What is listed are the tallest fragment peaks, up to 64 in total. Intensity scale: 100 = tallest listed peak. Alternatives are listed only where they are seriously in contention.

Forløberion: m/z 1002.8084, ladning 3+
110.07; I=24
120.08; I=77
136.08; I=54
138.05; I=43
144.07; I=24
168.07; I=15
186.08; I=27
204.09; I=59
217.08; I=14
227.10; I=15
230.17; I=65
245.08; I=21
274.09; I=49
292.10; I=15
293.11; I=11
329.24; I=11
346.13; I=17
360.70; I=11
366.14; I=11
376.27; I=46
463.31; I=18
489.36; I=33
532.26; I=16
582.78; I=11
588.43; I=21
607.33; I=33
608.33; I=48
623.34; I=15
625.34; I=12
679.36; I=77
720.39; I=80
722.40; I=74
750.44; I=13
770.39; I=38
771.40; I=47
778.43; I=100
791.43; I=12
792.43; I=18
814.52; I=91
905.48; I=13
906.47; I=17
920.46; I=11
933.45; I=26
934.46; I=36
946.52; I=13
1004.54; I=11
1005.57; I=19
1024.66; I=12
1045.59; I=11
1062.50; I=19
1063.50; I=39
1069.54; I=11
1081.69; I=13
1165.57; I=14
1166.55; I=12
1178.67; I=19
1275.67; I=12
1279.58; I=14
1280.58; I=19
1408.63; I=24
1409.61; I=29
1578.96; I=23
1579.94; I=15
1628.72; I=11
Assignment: (tmt)-VYDYYETDEFAIAEYNAPC(cam)SK(tmt)
Match probability: 0.99
Formula: C131[13C]8H198N26[15N]2O44S; Theoretical neutral mass: 3005.4047 Da; Matched intensity: 30%; Protein's organism: Homo sapiens; Precursor neutral mass: 3005.403 Da
Ions assigned:
- 120.08: immonium F
- 136.08: immonium Y
- 230.17: tag ion
- 329.24: b1
- 346.13: internal ETD
- 360.70: y4++
- 376.27: y1
- 463.31: y2
- 607.33: b3
- 623.34: y3
- 720.39: y4
- 770.39: b4
- 791.43: y5
- 905.48: y6
- 933.45: b5
- 1062.50: b6

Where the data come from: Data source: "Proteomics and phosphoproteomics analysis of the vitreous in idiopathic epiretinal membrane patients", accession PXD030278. Species sampled: Homo sapiens. The sample was digested using trypsin. Mass spectrometer Orbitrap Exploris 480, fragmentation HCD.